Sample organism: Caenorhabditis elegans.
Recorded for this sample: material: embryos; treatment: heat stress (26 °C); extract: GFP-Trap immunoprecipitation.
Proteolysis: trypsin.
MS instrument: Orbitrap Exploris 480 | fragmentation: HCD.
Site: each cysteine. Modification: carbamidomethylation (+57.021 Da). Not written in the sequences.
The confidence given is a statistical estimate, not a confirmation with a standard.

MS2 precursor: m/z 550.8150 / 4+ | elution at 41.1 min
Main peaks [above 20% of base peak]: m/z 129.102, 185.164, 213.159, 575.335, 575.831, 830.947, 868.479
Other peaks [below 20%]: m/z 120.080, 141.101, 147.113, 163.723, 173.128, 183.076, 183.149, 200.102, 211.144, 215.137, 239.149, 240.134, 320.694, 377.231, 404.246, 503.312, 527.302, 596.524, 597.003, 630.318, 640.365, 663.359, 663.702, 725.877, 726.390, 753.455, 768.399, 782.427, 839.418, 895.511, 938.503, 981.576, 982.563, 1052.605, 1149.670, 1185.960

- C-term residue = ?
  Lysine, symbol K.

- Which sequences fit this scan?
  LVAQKPIN[+0.9840]DAPAIDLHVGSIK
Confidence: high, 95%

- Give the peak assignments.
  129.102  y1-H2O
147.113  y1
183.149  internal PI-CO
185.164  a2
200.102  internal AQ
211.144  internal PI
213.159  b2
240.134  internal APA
320.694  y6^2+
377.231  y7^2+
404.246  y4
503.312  y5
575.335  y11^2+
597.003  y17^3+
640.365  y6
663.359  y19^3+
725.877  y14^2+
753.455  y7
782.427  y15^2+
830.947  y16^2+
868.479  y8
981.576  y9
1052.605  y10
1149.670  y11

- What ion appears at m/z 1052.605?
  m/z 1052.605 is identified as y10, representing the last 10 residues (AIDLHVGSIK), charge 1+.

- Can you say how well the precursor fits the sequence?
  Theoretical m/z 550.8139; mass error +2.1 ppm.